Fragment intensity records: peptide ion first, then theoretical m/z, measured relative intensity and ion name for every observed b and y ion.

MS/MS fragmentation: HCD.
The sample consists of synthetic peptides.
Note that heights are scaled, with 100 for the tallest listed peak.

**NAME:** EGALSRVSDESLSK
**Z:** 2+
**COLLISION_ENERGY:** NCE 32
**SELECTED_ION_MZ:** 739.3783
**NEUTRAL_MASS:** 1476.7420
234.145:100.0% y2
915.453:55.6% b9
1131.528:40.0% b11
147.113:36.7% y1
1244.612:36.0% b12
563.304:29.9% y5
674.857:25.7% y13^2
1044.496:24.9% b10
434.261:22.4% y4
1331.644:20.6% b13
347.229:15.6% y3
258.108:14.6% b3
765.362:8.1% y7
566.267:7.5% b11^2
614.326:7.4% b6
187.071:5.7% b2
713.394:5.5% b7
522.751:5.3% b10^2
1107.564:5.3% y10
800.426:5.1% b8
864.431:5.0% y8
666.326:4.8% b13^2
678.330:4.6% y6
646.346:4.0% y12^2
610.828:3.0% y11^2
1220.648:2.6% y11
371.193:2.5% b4
1348.707:2.4% y13
458.225:2.2% b5
458.230:2.2% b9^2
1020.532:2.0% y9
554.286:1.9% y10^2
622.810:0.6% b12^2
1291.685:0.6% y12
$$$$

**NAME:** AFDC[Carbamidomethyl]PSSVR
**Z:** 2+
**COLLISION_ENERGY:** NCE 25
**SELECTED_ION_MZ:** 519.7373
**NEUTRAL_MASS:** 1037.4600
820.362:100.0% y7
705.335:46.2% y6
219.113:43.1% b2
334.140:17.0% b3
353.171:12.9% y6^2
410.685:12.4% y7^2
$$$$

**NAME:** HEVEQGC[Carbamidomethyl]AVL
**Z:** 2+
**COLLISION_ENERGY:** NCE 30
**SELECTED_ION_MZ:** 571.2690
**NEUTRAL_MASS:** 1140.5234
911.368:100.0% b8
840.331:25.8% b7
680.300:15.6% b6
623.278:14.9% b5
231.170:13.0% y2
1010.436:12.4% b9
340.654:11.1% b6^2
132.102:9.1% y1
420.669:7.9% b7^2
312.143:7.8% b5^2
495.220:7.8% b4
366.177:6.5% b3
456.187:4.4% b8^2
267.109:3.3% b2
$$$$

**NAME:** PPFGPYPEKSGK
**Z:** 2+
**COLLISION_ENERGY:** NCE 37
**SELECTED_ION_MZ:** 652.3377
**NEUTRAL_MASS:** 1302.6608
645.357:100.0% y6
291.166:66.4% y3
962.494:50.3% y9
204.134:39.6% y2
659.319:37.8% b6
1109.563:30.7% y10
419.261:29.7% y4
885.414:27.0% b8
147.113:26.2% y1
603.811:22.3% y11^2
399.203:20.8% b4
905.473:19.9% y8
1206.615:17.6% y11
1013.509:17.0% b9
195.113:14.7% b2
342.181:12.7% b3
808.420:12.4% y7
555.285:9.7% y10^2
481.751:9.5% y9^2
453.240:6.0% y8^2
550.774:5.3% b10^2
548.304:4.0% y5
496.255:3.2% b5
1157.563:2.9% b11
404.714:2.2% y7^2
1100.541:2.2% b10
323.182:2.1% y6^2
579.285:2.0% b11^2
$$$$

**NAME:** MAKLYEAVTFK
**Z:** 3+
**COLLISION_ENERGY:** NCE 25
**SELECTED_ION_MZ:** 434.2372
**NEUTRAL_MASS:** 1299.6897
585.332:100.0% y10^2
565.334:55.4% y5
395.229:54.6% y3
494.297:35.1% y4
970.524:30.5% y8
549.813:27.0% y9^2
857.440:22.5% y7
294.181:19.5% y2
694.377:18.4% y6
147.113:15.4% y1
807.407:15.2% b7
736.370:10.9% b6
607.327:9.4% b5
368.689:7.5% b6^2
247.652:7.0% y4^2
444.264:5.7% b4
203.085:5.5% b2
404.207:5.4% b7^2
429.224:3.4% y7^2
283.171:3.3% y5^2
331.180:1.7% b3
304.167:1.5% b5^2
198.118:1.2% y3^2
906.475:1.1% b8
504.265:0.8% b9^2
485.766:0.5% y8^2
$$$$